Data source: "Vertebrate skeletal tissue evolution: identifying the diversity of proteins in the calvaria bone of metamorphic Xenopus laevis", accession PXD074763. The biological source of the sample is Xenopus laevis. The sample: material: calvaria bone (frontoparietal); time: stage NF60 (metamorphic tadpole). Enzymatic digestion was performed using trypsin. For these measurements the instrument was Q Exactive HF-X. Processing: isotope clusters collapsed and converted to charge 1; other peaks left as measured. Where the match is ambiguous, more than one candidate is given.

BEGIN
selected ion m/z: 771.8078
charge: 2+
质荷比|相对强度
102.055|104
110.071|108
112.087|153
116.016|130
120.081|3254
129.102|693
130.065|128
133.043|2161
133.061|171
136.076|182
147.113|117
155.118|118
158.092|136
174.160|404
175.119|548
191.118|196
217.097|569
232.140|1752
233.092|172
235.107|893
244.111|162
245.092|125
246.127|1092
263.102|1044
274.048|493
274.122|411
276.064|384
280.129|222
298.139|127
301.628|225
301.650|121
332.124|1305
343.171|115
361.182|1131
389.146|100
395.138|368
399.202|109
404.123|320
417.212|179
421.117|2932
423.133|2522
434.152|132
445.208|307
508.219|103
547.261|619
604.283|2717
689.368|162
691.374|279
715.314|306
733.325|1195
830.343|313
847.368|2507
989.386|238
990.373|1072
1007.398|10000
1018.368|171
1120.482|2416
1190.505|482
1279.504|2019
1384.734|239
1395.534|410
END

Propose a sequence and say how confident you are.
FDC[Carbamidomethyl]IC[Carbamidomethyl]NEGWEGR
Match confidence: 99%

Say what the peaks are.
102.055 → immonium E
112.087 → immonium R-17
120.081 → immonium F
133.043 → immonium C(cam)
158.092 → y1-17
175.119 → y1
232.140 → y2
235.107 → a2
245.092 → b2-18
246.127 → int(C[Carbamidomethyl]I-28)
263.102 → b2
274.122 → int(C[Carbamidomethyl]I)
276.064 → int(DC[Carbamidomethyl])
343.171 → y3-18
361.182 → y3
389.146 → int(DC[Carbamidomethyl]I)
395.138 → a3
404.123 → int(C[Carbamidomethyl]NE)
423.133 → b3
434.152 → int(C[Carbamidomethyl]IC[Carbamidomethyl])
547.261 → y4
604.283 → y5
715.314 → y6-18
733.325 → y6
830.343 → y7-17
847.368 → y7
989.386 → y8-18
990.373 → y8-17
1007.398 → y8
1120.482 → y9
1395.534 → y11

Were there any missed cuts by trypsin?
None present.